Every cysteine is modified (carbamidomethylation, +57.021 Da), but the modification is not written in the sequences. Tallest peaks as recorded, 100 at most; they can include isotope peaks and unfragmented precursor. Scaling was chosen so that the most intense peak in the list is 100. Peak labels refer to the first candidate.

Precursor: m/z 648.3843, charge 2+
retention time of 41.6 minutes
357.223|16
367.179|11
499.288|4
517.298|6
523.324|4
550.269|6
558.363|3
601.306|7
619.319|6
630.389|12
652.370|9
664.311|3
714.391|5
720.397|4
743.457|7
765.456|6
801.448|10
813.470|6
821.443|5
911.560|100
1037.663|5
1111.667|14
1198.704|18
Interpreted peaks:
y4: 517.30
y5 +L: 630.39
y6 +L: 743.46
y8 +PA: 911.56
y10 +SL: 1111.67
y11 +S: 1198.70
y4-H2O: 499.29
internal-PALLQ: 523.32
internal-PALLQE: 652.37
Ranked matches: {"PSSLPALLQELK": 0.99}
Modifications: none; Chemical formula: C59H102N14O18; Matched intensity: 65%; Bond coverage: 6 of 11; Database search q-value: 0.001; Precursor neutral mass: 1294.754 Da

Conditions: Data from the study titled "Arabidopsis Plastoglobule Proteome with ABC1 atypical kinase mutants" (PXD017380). The sample under study is from Arabidopsis thaliana. The sample: strain: Col-0; time: 2.5 weeks growth; medium: soil, 16 hour photoperiod. The peptides result from digestion with trypsin. Instrument | Q Exactive.